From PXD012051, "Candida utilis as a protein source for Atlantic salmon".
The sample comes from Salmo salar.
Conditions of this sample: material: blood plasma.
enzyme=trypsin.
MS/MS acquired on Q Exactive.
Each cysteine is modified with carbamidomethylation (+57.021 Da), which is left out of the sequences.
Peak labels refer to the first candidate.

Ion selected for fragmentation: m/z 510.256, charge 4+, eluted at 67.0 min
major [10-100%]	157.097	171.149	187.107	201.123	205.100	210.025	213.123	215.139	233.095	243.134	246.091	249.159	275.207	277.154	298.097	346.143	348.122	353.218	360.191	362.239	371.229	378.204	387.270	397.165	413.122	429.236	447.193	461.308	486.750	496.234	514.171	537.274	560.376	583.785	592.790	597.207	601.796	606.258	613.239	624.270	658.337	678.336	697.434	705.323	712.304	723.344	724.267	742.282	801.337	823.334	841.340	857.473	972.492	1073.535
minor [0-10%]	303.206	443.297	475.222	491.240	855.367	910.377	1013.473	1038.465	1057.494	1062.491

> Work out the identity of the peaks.
y10-H2O++ (592.79) | TMD internal (348.12) | a2 (249.16) | y9++ (537.27) | y3 (362.24) | y4 (461.31) | LT internal (215.14) | y7++ (429.24) | b2 (277.15) | b5 (624.27) | y10++ (601.80) | b3 (378.20) | y5 (560.38) | TM internal (233.10) | TM-CO internal (205.10) | y6 (697.43) | b5-H2O (606.26) | b3-H2O (360.19) | y8++ (486.75) | LE internal (243.13) | VS internal (187.11) | y11++ (658.34) | y7 (857.47) | CHV internal (397.17) | y2 (275.21) | b6-H2O (705.32) | y9 (1073.54) | CH internal (298.10) | DCH internal (413.12) | TDCH internal (514.17) | y8 (972.49) | b6 (723.34) | MDV internal (346.14) | TMDV internal (447.19) | CHVV internal (496.23) | y4-H2O (443.30)

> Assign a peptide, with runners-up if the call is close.
YLTMDVLETDCHVVSKK
Reliability: very high

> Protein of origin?
Fetuin B (fetub, A0A1S3KK24), residues 76 to 92.

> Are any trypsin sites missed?
1: after K16.

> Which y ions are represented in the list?
y2, y3, y4, y5, y6, y7, y8, y9, y10 and y11.